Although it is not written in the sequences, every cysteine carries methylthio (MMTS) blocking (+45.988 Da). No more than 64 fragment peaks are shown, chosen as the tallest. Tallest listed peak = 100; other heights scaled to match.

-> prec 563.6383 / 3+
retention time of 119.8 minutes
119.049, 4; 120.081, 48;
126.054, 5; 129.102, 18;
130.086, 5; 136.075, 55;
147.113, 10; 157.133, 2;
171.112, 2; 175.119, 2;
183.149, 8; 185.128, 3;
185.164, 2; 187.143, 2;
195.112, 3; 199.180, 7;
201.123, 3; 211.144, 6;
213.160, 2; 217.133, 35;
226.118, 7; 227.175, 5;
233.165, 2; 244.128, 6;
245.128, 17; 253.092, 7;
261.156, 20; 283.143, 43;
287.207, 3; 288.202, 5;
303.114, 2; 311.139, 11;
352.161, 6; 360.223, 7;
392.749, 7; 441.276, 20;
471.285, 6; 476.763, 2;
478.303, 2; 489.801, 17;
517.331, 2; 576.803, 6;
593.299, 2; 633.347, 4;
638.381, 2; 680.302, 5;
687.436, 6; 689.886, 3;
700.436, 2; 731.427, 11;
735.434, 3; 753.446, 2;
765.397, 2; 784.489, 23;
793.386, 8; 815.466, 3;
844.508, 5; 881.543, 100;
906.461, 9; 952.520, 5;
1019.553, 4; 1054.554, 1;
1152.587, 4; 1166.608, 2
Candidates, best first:
- YFLIAEHDNLIVNK: near certain
Mods: none
Precursor mass error: -0.2 ppm
Explained intensity: 40%
Backbone bonds with an ion: 9 of 13
Organism: Saccharomyces cerevisiae
Observed mass: 1687.893 Da
Ion assignments:
147.113: y1
261.156: y2
360.223: y3
700.436: y6
815.466: y7
952.520: y8
476.763: y8^2+
1152.587: y10
576.803: y10^2+
633.347: y11^2+
689.886: y12^2+
311.139: b2
129.102: y1-H2O
130.086: y1-NH3
244.128: y2-NH3
283.143: a2
120.081: imm(F)
136.075: imm(Y)

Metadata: Species sampled: Saccharomyces cerevisiae. Sample conditions: material: whole cell lysate, affinity pulldown eluate; medium: YPD; time: mid-exponential phase. Peptides were generated by digestion with trypsin. Mass spectrometer used: Q Exactive.